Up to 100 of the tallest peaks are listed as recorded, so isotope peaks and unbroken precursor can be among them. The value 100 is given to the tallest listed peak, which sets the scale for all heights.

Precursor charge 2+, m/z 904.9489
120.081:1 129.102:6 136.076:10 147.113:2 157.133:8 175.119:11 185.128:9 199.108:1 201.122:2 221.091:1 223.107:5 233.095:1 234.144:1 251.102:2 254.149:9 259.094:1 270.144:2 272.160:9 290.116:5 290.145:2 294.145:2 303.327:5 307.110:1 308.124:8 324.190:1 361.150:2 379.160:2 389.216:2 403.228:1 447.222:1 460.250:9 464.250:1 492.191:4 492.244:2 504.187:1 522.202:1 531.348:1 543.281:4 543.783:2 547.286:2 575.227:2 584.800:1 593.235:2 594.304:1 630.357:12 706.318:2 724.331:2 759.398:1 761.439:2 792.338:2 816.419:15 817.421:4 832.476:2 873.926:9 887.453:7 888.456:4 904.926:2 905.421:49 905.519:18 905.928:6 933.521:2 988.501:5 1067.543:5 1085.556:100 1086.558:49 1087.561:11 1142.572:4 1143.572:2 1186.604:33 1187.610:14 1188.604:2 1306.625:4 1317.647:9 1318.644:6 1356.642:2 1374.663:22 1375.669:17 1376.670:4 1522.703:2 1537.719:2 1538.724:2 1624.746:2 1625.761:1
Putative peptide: ALSYGMTPTAGEGIGIDR
ID confidence: 0.99
Mods: none
Theoretical neutral mass: 1807.8774 Da
Precursor error: +3.2 ppm
Bond coverage: 15 of 17
Precursor neutral mass: 1807.883 Da
Peak identities: 136.076 -> imm. Y, 157.133 -> a(2), 175.119 -> y(1), 185.128 -> b(2), 199.108 -> int TP, 201.122 -> int LS, 221.091 -> int YG, 223.107 -> int SY-CO, 233.095 -> int MT, 251.102 -> int SY, 254.149 -> b(3)-H2O, 270.144 -> int PTA, 272.160 -> b(3), 290.116 -> int GMT, 290.145 -> y(2), 308.124 -> int SYG, 403.228 -> y(3), 460.250 -> y(4), 464.250 -> a(5), 492.244 -> b(5), 543.281 -> y(11)²⁺, 543.783 -> y(11)²⁺ M+1, 584.800 -> y(12)-H2O²⁺, 630.357 -> y(6), 706.318 -> b(7)-H2O, 724.331 -> b(7), 759.398 -> y(7), 816.419 -> y(8), 817.421 -> y(8) M+1, 887.453 -> y(9), 888.456 -> y(9) M+1, 988.501 -> y(10), 1067.543 -> y(11)-H2O, 1085.556 -> y(11), 1086.558 -> y(11) M+1, 1087.561 -> y(11) M+2, 1186.604 -> y(12), 1187.610 -> y(12) M+1, 1188.604 -> y(12) M+2, 1317.647 -> y(13), 1318.644 -> y(13) M+1, 1356.642 -> y(14)-H2O, 1374.663 -> y(14), 1375.669 -> y(14) M+1, 1376.670 -> y(14) M+2, 1537.719 -> y(15), 1538.724 -> y(15) M+1, 1624.746 -> y(16), 1625.761 -> y(16) M+1

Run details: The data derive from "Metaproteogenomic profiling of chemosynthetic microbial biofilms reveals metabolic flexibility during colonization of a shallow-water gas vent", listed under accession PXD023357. enzyme=trypsin.